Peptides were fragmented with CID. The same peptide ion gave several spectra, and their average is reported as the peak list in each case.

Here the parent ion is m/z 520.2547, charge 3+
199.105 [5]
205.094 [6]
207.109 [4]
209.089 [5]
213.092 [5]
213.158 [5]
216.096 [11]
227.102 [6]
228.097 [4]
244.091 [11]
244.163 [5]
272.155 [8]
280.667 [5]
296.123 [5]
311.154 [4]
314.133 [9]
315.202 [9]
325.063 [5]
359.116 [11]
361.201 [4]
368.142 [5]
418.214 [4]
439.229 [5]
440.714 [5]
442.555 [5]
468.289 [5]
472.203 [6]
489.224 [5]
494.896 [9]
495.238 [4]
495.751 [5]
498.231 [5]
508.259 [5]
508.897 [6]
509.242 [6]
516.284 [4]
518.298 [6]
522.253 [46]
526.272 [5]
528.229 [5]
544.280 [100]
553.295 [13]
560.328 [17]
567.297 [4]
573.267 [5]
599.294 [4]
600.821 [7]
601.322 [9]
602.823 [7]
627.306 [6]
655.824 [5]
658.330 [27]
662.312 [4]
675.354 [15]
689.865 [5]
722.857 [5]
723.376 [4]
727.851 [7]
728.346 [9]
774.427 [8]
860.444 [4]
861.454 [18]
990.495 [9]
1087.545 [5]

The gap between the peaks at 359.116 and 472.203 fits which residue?
A gap of 113.087 fits leucine or isoleucine (L/I), residue mass 113.084.

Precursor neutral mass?
It comes to 1557.742 Da, via (m/z − 1.00728) × 3.

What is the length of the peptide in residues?
It contains 13 residues.

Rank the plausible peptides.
{"NEDLPESVDWRAK": "99%"}

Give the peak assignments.
560.328 -> y4+, 280.667 -> y4++, 675.354 -> y5+, 774.427 -> y6+, 861.454 -> y7+, 990.495 -> y8+, 495.751 -> y8++, 1087.545 -> y9+, 544.280 -> y9++, 600.821 -> y10++, 658.330 -> y11++, 439.229 -> y11+++, 722.857 -> y12++, 244.091 -> b2+, 359.116 -> b3+, 472.203 -> b4+, 272.155 -> y4-NH3++, 216.096 -> a2+, 199.105 -> internal PE-CO, 209.089 -> internal PE-H2O, 227.102 -> internal PE, 296.123 -> internal PES-H2O, 314.133 -> internal PES, 528.229 -> internal PESVD, 601.322 -> y10++ iso1